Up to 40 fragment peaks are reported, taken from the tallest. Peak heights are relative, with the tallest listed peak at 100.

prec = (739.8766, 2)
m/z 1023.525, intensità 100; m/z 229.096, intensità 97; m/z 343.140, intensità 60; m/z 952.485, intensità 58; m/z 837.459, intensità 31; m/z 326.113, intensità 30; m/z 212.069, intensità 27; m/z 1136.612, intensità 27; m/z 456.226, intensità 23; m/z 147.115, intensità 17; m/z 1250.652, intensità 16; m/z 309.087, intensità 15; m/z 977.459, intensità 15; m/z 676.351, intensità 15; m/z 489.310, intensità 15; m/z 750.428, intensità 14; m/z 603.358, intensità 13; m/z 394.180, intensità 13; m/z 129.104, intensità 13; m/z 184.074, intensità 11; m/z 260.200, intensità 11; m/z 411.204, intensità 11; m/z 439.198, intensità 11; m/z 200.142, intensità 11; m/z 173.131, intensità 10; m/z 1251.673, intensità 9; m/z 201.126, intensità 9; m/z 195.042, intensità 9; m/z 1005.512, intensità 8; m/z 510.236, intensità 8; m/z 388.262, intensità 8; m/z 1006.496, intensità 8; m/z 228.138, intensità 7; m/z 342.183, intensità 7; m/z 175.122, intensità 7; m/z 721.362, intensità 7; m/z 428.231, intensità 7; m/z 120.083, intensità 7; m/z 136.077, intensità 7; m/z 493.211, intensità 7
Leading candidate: NNNLADSFNTQLK (0.99)
Error: +15.2 ppm
Intensity explained: 81%
Species: Leuconostoc gasicomitatum
Stretches of unproven order: none
Annotation:
m/z 1023.525, intensità 100 (y9); m/z 229.096, intensità 97 (b2); m/z 343.140, intensità 60 (b3); m/z 952.485, intensità 58 (y8); m/z 837.459, intensità 31 (y7); m/z 326.113, intensità 30 (b3-17); m/z 212.069, intensità 27 (b2-17); m/z 1136.612, intensità 27 (y10); m/z 456.226, intensità 23 (b4); m/z 147.115, intensità 17 (y1); m/z 1250.652, intensità 16 (y11); m/z 309.087, intensità 15 (?); m/z 977.459, intensità 15 (?); m/z 676.351, intensità 15 (?); m/z 489.310, intensità 15 (y4); m/z 750.428, intensità 14 (y6); m/z 603.358, intensità 13 (y5); m/z 394.180, intensità 13 (?); m/z 129.104, intensità 13 (y1-18); m/z 184.074, intensità 11 (?); m/z 260.200, intensità 11 (y2); m/z 411.204, intensità 11 (?); m/z 439.198, intensità 11 (b4-17); m/z 200.142, intensità 11 (int NL-28); m/z 173.131, intensità 10 (?); m/z 1251.673, intensità 9 (?); m/z 201.126, intensità 9 (?); m/z 195.042, intensità 9 (?); m/z 1005.512, intensità 8 (y9-18); m/z 510.236, intensità 8 (b5-17); m/z 388.262, intensità 8 (y3); m/z 1006.496, intensità 8 (y9-17); m/z 228.138, intensità 7 (int NL); m/z 342.183, intensità 7 (int NNL); m/z 175.122, intensità 7 (?); m/z 721.362, intensità 7 (?); m/z 428.231, intensità 7 (a4); m/z 120.083, intensità 7 (immonium F); m/z 136.077, intensità 7 (?); m/z 493.211, intensità 7 (?)

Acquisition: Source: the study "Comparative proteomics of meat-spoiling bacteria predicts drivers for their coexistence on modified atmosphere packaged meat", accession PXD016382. Sample details: material: bacterial cells; medium: meat simulation medium; time: exponential growth phase. The enzyme used for digestion was trypsin. Precursors were fragmented using HCD; instrument: Q Exactive HF-X.